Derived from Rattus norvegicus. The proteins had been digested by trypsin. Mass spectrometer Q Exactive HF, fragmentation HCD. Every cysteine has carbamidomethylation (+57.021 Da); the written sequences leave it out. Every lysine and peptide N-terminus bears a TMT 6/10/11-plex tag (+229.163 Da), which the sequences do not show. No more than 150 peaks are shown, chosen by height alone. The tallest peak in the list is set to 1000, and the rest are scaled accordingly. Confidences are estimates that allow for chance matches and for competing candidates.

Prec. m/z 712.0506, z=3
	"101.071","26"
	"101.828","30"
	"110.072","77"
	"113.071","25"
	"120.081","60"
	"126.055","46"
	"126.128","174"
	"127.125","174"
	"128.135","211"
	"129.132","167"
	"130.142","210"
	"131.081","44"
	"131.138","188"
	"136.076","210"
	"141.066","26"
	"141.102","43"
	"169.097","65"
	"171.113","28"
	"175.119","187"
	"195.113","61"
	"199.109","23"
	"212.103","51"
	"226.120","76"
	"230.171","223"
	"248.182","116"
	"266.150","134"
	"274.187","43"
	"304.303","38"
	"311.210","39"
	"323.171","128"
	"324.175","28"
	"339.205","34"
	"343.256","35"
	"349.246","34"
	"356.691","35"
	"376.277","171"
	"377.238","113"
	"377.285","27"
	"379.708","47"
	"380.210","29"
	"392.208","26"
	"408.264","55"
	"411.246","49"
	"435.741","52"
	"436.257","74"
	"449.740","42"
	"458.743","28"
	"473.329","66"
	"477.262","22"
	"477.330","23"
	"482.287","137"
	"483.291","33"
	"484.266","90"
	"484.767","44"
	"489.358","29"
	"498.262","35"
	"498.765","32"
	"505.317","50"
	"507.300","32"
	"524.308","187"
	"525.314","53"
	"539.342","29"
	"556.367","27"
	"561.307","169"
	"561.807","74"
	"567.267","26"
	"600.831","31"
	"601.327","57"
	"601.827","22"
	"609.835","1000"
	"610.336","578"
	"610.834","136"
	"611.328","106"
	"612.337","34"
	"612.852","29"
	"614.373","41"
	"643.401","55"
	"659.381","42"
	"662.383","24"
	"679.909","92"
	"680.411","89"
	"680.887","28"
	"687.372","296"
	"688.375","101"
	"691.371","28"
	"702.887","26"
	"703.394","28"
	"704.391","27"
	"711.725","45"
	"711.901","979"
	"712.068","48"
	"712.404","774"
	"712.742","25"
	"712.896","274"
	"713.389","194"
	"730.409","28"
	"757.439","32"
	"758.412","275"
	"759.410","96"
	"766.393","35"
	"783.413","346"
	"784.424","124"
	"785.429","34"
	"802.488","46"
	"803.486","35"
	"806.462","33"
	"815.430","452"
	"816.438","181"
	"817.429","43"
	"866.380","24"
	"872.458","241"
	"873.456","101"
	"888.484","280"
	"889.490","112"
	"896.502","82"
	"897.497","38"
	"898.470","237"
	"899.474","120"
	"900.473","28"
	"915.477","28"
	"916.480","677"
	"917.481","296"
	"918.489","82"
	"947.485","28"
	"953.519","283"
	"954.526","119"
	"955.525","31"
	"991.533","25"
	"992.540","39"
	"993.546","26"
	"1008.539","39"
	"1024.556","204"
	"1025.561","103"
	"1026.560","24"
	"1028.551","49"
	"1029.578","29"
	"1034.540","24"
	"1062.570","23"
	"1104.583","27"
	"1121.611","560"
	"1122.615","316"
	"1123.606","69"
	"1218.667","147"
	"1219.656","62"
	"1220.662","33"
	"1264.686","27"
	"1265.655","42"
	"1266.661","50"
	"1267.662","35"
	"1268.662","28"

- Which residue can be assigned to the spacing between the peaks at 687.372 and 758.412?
  The observed gap, 71.040, agrees with the residue mass of alanine (A), 71.037.

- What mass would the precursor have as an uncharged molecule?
  The neutral mass is 2133.130 Da, from (m/z − 1.00728) × 3.

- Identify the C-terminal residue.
  Arginine, written R.

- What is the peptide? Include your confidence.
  {"FFYAGTPPAGLATEAHVR": "99%"}

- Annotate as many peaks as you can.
  imm H 110.072, imm F 120.081, reporter ion 126.128, reporter ion 127.125, reporter ion 128.135, reporter ion 129.132, reporter ion 130.142, reporter ion 131.138, imm Y 136.076, internal PA-CO 141.102, internal PA 169.097, internal GL 171.113, y(1) 175.119, internal PP 195.113, internal TP 199.109, internal PAG 226.120, cleaved tag 230.171, internal PPA 266.150, y(2) 274.187, internal PPAG 323.171, internal PPAG iso1 324.175, internal PAGL 339.205, a(1) 349.246, y(6)++ 356.691, b(1) 377.238, y(7)++ 392.208, y(3) 411.246, internal PPAGL 436.257, y(9)++ 477.262, y(4) 482.287, y(4) iso1 483.291, b(2) 524.308, b(2) iso1 525.314, y(11)++ 561.307, y(11)++ iso1 561.807, y(12)-H2O++ 600.831, y(12)-NH3++ 601.327, y(12)-NH3++ iso1 601.827, y(12)++ 609.835, y(12)++ iso1 610.336, y(12)++ iso2 610.834, a(3) 659.381, b(3) 687.372, b(3) iso1 688.375, a(4) 730.409, b(4) 758.412, b(4) iso1 759.410, y(7)-NH3 766.393, y(7) 783.413, b(5) 815.430, b(5) iso1 816.438, a(6) 888.484, a(6) iso1 889.490, y(8) 896.502, y(8) iso1 897.497, b(6)-H2O 898.470, b(6)-H2O iso1 899.474, b(6)-H2O iso2 900.473, b(6) 916.480, b(6) iso1 917.481, b(6) iso2 918.489, y(9) 953.519, y(9) iso1 954.526, y(9) iso2 955.525, y(10) 1024.556, y(10) iso1 1025.561, y(10) iso2 1026.560, y(11)-NH3 1104.583, y(11) 1121.611, y(11) iso1 1122.615, y(12) 1218.667

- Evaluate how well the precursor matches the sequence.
  That is an error of +4.2 ppm, since the calculated m/z is 712.0476.